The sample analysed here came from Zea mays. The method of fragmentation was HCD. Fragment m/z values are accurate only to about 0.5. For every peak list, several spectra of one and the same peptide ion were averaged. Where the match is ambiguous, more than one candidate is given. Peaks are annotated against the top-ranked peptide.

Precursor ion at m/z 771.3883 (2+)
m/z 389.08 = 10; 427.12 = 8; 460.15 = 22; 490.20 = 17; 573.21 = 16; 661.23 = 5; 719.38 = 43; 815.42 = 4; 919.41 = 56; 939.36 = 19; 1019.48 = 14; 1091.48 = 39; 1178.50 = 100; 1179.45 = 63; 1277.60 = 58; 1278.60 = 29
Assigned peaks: 719.38 y6, 919.41 y8 +SI, 460.15 y8(2+), 1091.48 y10 +GD, 1178.50 y11 +S, 1277.60 y12 +V, 815.42 y7-17, 490.20 y4 or b5-18, 1179.45 y11+i, 1278.60 y12+i
What it could be:
1. TYVSGDSITKDDIK - 0.90
Molecular formula: C66H108N16O26
Residues whose order the peaks leave open: T1-Y2, G5-D6, S7-I8, T9-K14